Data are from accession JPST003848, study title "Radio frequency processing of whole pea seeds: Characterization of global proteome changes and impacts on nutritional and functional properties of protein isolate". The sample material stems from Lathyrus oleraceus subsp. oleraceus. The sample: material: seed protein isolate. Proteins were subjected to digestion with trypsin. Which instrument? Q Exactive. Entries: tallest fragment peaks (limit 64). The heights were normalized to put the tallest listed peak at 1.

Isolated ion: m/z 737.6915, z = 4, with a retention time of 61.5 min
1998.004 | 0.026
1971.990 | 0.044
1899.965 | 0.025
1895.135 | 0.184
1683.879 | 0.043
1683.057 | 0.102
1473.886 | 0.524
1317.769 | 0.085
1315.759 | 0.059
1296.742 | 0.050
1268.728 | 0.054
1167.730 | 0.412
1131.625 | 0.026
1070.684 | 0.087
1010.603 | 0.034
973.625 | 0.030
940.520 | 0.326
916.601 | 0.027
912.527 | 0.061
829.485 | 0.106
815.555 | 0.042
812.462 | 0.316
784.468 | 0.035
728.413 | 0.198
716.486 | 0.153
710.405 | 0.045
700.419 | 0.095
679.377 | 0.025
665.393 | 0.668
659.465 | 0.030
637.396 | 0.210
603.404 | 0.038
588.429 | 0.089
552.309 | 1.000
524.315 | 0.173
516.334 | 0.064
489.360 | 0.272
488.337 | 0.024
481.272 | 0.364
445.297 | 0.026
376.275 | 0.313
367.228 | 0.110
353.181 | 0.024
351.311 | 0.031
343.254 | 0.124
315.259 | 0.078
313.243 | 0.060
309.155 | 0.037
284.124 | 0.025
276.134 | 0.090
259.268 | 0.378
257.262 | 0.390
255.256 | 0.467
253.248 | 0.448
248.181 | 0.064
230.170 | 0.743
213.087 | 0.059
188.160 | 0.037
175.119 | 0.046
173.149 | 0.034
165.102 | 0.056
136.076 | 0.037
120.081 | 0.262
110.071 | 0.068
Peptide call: (+229.16)-HNAIFQIPDASK(+229.16)PPGTVGAVLK(+229.16), probability 99%
PTMs: a TMT 6/10/11-plex tag on the N-terminus, a TMT 6/10/11-plex tag on K12 and a TMT 6/10/11-plex tag on K22
Calculated monoisotopic mass: 2946.7263 Da
Bond coverage: 18 of 21
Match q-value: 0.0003
Measured neutral mass: 2946.737 Da
Fragment annotation: b3 (552.309), whole tag (230.170), b4 (665.393), y10 (1167.730), b2 (481.272), b6 (940.520), b5 (812.462), y1 (376.275), y2 (489.360), immonium F (120.081), a4 (637.396), internal-PDASK(+229.16) (728.413), y15 (1895.135), a3 (524.315), y5 (716.486), b1 (367.228), y13 (1683.057), internal-FQ (276.134), y3 (588.429), y9 (1070.684), immonium H (110.071), internal-ASK(+229.16) (516.334), a6 (912.527), internal-PD (213.087), y6 (815.555), a5 (784.468), y4 (659.465), y8 (973.625), y7 (916.601), internal-SK(+229.16) (445.297), internal-PDA (284.124), internal-PPGT (353.181)